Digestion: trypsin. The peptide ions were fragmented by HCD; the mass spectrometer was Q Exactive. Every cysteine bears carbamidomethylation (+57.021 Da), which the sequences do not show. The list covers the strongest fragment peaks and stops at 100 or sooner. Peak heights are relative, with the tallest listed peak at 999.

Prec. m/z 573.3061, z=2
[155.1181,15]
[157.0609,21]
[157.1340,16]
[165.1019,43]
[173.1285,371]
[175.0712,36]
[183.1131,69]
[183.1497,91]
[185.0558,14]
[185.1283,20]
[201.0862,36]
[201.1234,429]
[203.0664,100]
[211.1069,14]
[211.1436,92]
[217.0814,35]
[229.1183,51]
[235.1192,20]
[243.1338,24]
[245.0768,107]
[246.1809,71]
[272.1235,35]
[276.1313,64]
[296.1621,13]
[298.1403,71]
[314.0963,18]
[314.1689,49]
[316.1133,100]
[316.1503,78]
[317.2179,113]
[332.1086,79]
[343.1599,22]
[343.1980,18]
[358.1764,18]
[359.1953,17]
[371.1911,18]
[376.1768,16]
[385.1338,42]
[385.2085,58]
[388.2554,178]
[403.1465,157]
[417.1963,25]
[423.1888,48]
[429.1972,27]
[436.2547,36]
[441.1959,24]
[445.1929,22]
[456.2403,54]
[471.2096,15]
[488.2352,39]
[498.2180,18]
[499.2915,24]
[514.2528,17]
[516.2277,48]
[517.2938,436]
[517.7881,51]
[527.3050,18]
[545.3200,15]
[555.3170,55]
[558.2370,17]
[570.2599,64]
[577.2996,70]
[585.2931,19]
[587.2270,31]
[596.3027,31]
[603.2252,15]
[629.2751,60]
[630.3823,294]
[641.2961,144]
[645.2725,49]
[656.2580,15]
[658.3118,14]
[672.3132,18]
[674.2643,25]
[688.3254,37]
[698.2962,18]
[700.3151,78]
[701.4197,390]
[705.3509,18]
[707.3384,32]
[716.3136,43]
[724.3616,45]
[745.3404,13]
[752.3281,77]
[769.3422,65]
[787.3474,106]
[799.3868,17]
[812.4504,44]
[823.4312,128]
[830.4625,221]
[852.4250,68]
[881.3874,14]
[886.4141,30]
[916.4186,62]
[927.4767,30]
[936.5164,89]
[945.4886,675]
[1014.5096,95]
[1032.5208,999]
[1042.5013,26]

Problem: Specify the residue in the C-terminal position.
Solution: The residue is lysine (K).

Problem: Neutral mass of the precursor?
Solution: 1144.598 Da, where the mass equals 2 times (m/z − 1.00728).

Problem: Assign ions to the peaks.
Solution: y10 (1032.5208); y9 (945.4886); y5 (517.2938); b2 (201.1234); y7 (701.4197); a2 (173.1285); y6 (630.3823); y8 (830.4625); y4 (388.2554); SDEA internal (403.1465); y3 (317.2179); DE internal (245.0768); DEA internal (316.1133); SD internal (203.0664); y10-H2O (1014.5096); SDE internal (332.1086); b3 (316.1503); y2 (246.1809); b3-H2O (298.1403); b2-H2O (183.1131); AIEA internal (385.2085); EAI internal (314.1689); b5 (516.2277); y8-H2O (812.4504); a5 (488.2352); SD-CO internal (175.0712); EA internal (201.0862); EAA internal (272.1235); DE-CO internal (217.0814); y9-H2O (927.4767); DEAI internal (429.1972); a4 (417.1963); IE internal (243.1338); y5-H2O (499.2915); b4 (445.1929); AI internal (185.1283); b5-H2O (498.2180); SDE-H2O internal (314.0963); EAAV internal (371.1911); AI-CO internal (157.1340); SD-H2O internal (185.0558); EAI-H2O internal (296.1621)

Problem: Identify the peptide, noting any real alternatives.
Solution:
1) ISDEAIEAAVK (almost certain, 99%)
Likely also present: IPLVQNYTAK, 2+, precursor 573.83. Ions: b2 (211.1436); y5 (596.3027); y6 (724.3616); y7 (823.4312); y8 (936.5164)